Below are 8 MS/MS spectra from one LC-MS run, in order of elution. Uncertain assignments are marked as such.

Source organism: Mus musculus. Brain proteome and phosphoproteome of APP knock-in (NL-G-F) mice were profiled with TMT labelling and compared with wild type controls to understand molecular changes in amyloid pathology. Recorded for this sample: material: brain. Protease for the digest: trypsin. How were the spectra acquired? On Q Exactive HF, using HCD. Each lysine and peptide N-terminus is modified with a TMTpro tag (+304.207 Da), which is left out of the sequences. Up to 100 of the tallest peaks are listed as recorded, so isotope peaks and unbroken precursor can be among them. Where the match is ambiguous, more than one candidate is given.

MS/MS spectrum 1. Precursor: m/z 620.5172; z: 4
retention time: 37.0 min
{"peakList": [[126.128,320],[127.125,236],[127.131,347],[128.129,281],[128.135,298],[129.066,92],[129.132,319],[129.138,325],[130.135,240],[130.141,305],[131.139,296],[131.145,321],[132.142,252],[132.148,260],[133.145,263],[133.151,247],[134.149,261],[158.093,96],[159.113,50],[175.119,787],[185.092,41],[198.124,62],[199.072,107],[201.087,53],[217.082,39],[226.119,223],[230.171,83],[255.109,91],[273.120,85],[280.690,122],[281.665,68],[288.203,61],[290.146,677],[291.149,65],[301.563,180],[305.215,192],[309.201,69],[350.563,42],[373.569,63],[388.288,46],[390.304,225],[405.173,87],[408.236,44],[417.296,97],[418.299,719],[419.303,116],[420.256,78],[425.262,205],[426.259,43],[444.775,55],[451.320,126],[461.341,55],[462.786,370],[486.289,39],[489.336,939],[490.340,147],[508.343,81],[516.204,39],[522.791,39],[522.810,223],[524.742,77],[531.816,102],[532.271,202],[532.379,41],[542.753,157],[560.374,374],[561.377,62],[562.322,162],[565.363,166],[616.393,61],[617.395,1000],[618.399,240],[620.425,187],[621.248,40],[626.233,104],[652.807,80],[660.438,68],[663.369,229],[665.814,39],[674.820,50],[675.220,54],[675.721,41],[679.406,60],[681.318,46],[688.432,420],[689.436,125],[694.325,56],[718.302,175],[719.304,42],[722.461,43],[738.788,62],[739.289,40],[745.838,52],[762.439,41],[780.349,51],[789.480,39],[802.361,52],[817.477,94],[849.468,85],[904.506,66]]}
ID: none found

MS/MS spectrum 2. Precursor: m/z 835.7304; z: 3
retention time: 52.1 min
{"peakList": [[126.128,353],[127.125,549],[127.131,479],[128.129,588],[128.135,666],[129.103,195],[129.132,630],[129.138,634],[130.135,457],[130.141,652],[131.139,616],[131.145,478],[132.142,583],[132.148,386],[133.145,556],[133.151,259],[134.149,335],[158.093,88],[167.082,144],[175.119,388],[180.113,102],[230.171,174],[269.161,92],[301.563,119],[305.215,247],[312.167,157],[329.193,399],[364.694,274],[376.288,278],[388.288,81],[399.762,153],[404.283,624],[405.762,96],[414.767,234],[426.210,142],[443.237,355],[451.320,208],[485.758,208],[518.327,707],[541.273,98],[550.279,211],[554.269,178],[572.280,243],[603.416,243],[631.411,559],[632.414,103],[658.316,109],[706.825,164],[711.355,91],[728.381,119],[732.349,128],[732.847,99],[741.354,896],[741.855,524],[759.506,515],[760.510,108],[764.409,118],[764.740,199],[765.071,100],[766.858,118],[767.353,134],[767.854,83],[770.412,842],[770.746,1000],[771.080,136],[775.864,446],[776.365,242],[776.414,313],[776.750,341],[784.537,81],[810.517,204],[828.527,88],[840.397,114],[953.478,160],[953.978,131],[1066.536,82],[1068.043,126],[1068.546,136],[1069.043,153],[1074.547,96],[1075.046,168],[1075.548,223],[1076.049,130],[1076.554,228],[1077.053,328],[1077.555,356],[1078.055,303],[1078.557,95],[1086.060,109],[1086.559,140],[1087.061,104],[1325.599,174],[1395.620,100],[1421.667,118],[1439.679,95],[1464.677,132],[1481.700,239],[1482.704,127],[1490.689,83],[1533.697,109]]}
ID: no reliable match

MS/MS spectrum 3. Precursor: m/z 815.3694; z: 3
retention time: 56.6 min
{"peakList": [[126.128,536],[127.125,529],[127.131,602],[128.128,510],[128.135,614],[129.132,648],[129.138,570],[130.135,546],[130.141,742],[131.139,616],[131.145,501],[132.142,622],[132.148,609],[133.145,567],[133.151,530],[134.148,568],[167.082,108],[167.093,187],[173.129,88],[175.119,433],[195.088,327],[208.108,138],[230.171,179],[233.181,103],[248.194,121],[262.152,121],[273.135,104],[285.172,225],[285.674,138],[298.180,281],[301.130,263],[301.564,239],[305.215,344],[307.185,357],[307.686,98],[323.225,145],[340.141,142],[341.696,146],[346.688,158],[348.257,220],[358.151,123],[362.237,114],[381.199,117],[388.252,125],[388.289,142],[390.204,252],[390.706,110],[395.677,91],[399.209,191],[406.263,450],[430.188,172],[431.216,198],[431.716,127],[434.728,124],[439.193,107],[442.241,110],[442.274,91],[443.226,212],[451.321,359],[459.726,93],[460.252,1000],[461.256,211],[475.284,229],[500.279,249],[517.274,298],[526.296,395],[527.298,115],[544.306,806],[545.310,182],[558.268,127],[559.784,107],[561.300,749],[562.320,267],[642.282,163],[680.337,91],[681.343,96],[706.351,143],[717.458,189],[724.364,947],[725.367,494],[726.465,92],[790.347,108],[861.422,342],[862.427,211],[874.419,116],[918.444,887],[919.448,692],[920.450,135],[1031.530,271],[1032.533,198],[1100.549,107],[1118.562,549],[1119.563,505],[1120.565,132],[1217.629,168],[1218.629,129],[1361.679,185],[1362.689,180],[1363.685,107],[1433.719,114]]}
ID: unidentified

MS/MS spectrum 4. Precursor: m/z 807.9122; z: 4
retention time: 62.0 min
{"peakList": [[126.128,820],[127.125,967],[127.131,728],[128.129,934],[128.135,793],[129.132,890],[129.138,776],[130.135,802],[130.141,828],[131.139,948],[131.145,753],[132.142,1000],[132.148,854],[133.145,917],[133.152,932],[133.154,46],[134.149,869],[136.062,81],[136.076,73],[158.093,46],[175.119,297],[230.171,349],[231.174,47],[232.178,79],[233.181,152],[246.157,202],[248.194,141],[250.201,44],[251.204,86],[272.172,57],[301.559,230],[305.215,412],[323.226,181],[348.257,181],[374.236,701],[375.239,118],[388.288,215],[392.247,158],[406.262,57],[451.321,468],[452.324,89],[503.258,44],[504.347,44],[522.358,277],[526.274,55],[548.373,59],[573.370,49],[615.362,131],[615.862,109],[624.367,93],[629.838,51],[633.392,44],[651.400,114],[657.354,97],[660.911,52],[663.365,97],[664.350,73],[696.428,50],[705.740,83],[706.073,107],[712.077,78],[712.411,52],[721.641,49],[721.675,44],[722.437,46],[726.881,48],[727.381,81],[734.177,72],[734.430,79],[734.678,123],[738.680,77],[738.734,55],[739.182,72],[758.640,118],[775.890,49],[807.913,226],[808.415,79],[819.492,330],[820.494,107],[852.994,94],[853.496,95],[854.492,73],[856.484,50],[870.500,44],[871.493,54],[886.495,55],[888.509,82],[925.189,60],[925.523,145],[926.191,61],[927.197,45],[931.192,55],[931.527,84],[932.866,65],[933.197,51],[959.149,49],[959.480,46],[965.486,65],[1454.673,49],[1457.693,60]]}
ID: unknown

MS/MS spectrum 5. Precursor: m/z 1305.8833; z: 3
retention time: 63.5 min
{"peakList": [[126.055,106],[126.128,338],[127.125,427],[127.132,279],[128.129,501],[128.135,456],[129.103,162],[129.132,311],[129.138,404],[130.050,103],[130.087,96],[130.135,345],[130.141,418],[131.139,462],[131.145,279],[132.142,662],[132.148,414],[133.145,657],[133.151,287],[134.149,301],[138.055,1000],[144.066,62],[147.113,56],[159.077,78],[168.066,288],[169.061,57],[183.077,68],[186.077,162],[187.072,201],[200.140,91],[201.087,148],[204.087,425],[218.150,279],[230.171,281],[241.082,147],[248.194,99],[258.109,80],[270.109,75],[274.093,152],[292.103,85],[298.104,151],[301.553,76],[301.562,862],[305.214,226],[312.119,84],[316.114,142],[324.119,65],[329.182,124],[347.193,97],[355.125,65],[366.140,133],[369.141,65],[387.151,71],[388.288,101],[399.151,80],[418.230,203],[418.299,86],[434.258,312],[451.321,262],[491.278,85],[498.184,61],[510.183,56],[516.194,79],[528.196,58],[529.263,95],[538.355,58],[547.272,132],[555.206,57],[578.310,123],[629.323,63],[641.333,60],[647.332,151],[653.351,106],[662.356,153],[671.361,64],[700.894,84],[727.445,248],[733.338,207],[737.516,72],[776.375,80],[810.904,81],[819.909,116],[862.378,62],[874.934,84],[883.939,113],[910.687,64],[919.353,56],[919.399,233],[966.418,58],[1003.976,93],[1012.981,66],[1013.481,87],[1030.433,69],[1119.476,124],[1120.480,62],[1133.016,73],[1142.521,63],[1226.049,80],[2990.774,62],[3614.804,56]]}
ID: not identified

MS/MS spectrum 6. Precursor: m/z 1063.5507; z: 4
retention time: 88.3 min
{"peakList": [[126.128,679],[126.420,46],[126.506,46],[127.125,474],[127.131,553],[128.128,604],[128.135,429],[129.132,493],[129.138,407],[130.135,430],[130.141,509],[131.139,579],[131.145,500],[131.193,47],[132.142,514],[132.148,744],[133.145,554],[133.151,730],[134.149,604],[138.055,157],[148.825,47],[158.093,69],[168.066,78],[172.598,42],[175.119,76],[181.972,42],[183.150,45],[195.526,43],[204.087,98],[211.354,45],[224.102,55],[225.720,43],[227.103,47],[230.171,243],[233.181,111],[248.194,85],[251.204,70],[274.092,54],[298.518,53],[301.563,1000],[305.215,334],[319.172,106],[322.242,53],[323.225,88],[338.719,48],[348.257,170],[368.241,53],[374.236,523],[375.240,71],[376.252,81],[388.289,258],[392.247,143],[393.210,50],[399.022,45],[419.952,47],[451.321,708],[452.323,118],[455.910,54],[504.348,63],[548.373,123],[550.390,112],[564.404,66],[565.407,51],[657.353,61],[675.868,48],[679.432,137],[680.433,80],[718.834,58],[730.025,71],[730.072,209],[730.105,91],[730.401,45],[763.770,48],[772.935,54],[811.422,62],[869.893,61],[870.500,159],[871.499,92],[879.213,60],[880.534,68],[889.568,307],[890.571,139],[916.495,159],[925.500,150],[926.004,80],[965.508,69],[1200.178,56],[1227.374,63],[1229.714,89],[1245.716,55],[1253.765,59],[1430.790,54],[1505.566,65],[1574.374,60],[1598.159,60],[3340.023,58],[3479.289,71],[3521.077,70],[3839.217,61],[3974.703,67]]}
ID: unassigned

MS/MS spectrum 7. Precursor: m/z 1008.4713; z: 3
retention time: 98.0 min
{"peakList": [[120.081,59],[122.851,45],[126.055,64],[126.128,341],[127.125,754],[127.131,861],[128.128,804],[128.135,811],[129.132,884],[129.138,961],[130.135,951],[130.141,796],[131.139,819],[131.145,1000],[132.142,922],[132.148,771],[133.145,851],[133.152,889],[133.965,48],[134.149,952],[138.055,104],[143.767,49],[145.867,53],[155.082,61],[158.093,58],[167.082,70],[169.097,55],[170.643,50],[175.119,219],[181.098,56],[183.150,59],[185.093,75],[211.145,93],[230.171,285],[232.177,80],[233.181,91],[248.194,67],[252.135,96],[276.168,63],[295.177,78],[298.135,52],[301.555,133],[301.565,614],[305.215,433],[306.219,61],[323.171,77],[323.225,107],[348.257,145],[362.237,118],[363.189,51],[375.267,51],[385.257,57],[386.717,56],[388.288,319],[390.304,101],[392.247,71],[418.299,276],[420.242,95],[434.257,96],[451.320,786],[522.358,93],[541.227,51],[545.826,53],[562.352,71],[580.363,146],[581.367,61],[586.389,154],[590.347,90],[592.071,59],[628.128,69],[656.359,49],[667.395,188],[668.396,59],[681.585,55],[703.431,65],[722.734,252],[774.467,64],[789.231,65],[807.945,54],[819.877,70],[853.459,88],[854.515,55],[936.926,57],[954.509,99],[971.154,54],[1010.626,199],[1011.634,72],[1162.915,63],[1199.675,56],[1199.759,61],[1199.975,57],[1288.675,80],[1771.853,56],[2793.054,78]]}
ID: no confident match

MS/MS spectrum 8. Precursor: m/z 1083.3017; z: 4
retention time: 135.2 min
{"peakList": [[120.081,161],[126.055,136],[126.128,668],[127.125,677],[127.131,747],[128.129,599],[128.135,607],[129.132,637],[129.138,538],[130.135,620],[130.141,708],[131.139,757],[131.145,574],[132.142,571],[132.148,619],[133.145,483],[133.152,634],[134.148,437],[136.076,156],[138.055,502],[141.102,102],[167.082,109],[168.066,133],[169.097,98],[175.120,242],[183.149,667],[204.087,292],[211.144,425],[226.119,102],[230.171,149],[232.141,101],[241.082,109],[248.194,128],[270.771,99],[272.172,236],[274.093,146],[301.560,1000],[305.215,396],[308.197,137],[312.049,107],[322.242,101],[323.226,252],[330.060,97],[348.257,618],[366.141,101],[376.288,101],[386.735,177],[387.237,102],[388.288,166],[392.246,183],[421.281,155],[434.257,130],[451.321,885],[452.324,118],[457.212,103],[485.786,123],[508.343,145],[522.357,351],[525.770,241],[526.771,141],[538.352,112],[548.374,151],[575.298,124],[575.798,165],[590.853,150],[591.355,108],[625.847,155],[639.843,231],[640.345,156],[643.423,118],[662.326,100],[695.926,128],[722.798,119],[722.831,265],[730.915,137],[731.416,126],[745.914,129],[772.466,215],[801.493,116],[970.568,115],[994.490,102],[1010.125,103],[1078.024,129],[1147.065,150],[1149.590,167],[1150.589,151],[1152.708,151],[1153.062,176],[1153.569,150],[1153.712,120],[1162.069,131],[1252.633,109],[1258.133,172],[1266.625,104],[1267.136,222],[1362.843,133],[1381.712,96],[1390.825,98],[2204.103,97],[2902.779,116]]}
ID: unidentified